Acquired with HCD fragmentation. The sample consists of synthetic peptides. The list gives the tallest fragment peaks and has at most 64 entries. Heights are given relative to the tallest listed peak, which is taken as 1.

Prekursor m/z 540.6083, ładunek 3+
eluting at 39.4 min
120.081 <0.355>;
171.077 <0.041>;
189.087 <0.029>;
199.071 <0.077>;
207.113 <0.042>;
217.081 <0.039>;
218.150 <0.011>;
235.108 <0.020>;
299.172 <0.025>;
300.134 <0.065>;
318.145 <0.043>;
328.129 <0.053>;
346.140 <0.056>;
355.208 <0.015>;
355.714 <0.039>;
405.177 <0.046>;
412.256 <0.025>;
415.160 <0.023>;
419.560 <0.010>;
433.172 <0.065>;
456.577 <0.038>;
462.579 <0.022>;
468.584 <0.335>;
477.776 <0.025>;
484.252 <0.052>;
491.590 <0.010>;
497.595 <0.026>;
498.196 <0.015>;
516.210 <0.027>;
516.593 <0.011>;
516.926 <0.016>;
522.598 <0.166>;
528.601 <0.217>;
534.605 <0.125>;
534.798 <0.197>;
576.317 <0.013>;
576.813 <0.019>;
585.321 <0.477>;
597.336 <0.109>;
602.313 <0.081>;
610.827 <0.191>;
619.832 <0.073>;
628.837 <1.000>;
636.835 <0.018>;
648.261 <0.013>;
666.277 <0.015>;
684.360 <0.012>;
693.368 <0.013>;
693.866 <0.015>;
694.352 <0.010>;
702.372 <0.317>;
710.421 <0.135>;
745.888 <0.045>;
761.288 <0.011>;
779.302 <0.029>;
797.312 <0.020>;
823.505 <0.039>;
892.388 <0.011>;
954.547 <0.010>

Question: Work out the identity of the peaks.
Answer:
mz,ion
218.150,y2
355.208,y3
484.252,y4
597.336,y5
299.172,y5++
710.421,y6
355.714,y6++
823.505,y7
412.256,y7++
954.547,y8
477.776,y8++
534.798,y9++
585.321,y10++
628.837,y11++
419.560,y11+++
702.372,y12++
468.584,y12+++
745.888,y13++
497.595,y13+++
217.081,b2
666.277,b6
797.312,b7
576.317,y10-H2O++
576.813,y10-NH3++
619.832,y11-H2O++
693.368,y12-H2O++
199.071,b2-H2O
346.140,b3-H2O
433.172,b4-H2O
648.261,b6-H2O
779.302,b7-H2O
892.388,b8-H2O
189.087,a2
534.605,precursor-H2O+++
207.113,int. SF-CO
235.108,int. SF
120.081,Imm-F
693.866,y12-H2O++ 13C

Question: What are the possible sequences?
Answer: ESFSTNMLLIEHAK (99%)